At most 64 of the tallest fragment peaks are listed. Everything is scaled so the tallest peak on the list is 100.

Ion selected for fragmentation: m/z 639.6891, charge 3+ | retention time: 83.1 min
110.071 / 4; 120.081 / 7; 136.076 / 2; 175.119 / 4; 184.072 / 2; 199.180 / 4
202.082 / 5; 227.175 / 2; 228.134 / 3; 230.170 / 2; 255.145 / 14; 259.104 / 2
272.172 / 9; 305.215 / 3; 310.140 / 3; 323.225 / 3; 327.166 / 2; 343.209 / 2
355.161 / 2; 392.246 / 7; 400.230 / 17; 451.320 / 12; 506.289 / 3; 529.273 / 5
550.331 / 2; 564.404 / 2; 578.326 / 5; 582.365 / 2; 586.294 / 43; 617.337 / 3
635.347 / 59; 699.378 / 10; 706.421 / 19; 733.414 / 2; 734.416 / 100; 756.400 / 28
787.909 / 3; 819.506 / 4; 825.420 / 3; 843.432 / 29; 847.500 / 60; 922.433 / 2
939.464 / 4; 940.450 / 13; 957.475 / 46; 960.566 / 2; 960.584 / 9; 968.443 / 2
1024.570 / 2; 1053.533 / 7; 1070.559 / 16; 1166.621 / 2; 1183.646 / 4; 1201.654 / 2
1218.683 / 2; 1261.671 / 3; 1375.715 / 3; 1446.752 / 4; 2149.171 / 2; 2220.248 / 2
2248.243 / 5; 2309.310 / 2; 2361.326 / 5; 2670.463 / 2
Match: [+304.2071]-SWGVLLNSGIGEGAPR 0.99
Modifications: a TMTpro tag on the N-terminus
Precursor mass error: +0.7 ppm
Share of listed intensity explained: 87%
Bonds covered: 15 of 15
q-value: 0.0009
Protein: Glutamate receptor ionotropic, NMDA 1 (Grin1, P35439)
Measured neutral mass: 1916.045 Da
Fragment assignments: [(175.119, "y1"), (184.072, "internal NS-H2O"), (199.180, "internal LL-CO"), (202.082, "internal NS"), (227.175, "internal LL"), (228.134, "internal LN"), (255.145, "y2-NH3"), (259.104, "internal NSG"), (272.172, "y2"), (305.215, "tag ion"), (343.209, "y3"), (355.161, "internal EGAP"), (392.246, "b1"), (400.230, "y4"), (529.273, "y5"), (550.331, "a2"), (578.326, "b2"), (586.294, "y6"), (617.337, "b3-H2O"), (635.347, "b3"), (699.378, "y7"), (706.421, "a4"), (734.416, "b4"), (756.400, "y8"), (819.506, "a5"), (825.420, "y9-H2O"), (843.432, "y9"), (847.500, "b5"), (939.464, "y10-H2O"), (940.450, "y10-NH3"), (957.475, "y10"), (960.584, "b6"), (1053.533, "y11-NH3"), (1070.559, "y11"), (1166.621, "y12-NH3"), (1183.646, "y12"), (1201.654, "b9-NH3"), (1218.683, "b9")]

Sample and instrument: The sample derives from Rattus norvegicus. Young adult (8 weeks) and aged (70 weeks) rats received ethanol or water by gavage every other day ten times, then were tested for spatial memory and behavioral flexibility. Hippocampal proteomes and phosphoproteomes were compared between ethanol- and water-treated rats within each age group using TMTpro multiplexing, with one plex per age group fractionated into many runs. Conditions of this sample: material: hippocampus; time: aged (70 weeks old at start); tmt mix: ethanol gavage and water gavage rats; fraction: 14. Proteolysis was carried out with trypsin. Instrument = Q Exactive HF.